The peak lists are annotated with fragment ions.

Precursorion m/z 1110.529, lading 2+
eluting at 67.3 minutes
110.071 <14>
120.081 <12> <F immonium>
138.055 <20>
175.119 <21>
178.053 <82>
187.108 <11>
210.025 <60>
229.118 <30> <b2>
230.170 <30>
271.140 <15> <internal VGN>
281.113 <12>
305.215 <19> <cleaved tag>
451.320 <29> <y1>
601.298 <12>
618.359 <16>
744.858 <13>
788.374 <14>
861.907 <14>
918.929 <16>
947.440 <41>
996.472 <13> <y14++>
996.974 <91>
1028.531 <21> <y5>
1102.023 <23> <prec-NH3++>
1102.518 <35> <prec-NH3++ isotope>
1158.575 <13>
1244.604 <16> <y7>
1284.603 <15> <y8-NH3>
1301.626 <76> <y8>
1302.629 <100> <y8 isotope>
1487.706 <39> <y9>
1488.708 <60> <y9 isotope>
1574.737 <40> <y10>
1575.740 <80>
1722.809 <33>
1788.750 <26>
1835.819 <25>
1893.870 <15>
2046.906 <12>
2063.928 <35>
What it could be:
  LDVGNFSWGSEC(+57.02)C(+57.02)TRK(+304.21) (prob. 0.99)
Monoisotopic mass: 2219.0424 Da; Source protein: Small ribosomal subunit protein eS8 (Rps8, P62242); Species: Mus musculus; Precursor neutral mass: 2219.043 Da; Order not shown by the fragments: L1-D2, V3-F6, S10-E11, C12-R15

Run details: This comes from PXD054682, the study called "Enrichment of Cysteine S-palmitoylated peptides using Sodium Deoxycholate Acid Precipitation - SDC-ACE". Species listed for the study: Acyrthosiphon pisum and Mus musculus. Proteins were digested with trypsin. The peptide ions were fragmented by HCD.